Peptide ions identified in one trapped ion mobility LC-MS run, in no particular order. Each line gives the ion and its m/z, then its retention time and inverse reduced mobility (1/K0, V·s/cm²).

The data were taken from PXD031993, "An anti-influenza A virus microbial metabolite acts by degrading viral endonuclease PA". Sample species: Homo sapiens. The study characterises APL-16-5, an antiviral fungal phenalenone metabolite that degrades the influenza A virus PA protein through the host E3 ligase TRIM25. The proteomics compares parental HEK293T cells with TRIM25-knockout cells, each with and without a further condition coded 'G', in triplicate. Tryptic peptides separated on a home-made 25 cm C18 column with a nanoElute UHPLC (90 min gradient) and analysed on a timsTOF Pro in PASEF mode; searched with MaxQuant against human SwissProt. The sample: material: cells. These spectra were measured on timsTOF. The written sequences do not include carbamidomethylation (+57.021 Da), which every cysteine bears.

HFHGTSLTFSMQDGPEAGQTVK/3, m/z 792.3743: 37.2 min, 1/K0 0.935
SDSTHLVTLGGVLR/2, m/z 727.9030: 46.8 min, 1/K0 1.018
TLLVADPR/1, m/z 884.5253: 29.2 min, 1/K0 1.190
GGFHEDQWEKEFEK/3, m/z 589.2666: 35.5 min, 1/K0 0.870
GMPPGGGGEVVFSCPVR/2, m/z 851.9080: 45.8 min, 1/K0 1.059
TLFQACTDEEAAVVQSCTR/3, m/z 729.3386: 48.2 min, 1/K0 0.997
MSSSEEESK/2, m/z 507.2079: 4.7 min, 1/K0 0.825
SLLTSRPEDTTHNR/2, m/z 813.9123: 11.6 min, 1/K0 1.088
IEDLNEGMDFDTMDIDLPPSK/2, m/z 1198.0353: 73.4 min, 1/K0 1.338
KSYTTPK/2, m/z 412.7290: 6.6 min, 1/K0 0.805
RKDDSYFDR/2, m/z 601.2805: 8.9 min, 1/K0 0.919
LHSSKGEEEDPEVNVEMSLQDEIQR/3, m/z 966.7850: 46.9 min, 1/K0 1.012
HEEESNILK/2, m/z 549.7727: 10.3 min, 1/K0 0.897
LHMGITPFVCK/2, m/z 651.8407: 44.7 min, 1/K0 0.971
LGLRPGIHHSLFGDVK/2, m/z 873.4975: 32.8 min, 1/K0 1.122
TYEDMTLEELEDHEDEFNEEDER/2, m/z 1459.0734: 59.3 min, 1/K0 1.345
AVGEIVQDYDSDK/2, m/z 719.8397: 30.6 min, 1/K0 0.996
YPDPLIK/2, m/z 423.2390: 34.1 min, 1/K0 0.789
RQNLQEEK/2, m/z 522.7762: 6.3 min, 1/K0 0.867
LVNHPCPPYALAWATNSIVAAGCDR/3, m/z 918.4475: 71.7 min, 1/K0 1.031
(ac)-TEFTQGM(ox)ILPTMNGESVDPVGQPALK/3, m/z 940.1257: 59.7 min, 1/K0 1.002
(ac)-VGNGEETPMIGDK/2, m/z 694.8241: 31.5 min, 1/K0 0.975
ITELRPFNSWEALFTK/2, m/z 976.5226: 77.5 min, 1/K0 1.193
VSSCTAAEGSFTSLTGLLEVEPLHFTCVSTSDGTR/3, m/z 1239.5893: 84.3 min, 1/K0 1.183
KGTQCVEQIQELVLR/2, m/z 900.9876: 50.8 min, 1/K0 1.145
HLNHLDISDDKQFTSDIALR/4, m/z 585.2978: 43.9 min, 1/K0 0.902
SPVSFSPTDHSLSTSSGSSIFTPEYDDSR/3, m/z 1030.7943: 56.5 min, 1/K0 1.032
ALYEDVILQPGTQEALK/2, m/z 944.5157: 60.0 min, 1/K0 1.169
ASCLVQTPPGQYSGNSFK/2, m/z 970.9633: 37.2 min, 1/K0 1.133
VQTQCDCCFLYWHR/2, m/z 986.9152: 45.5 min, 1/K0 1.158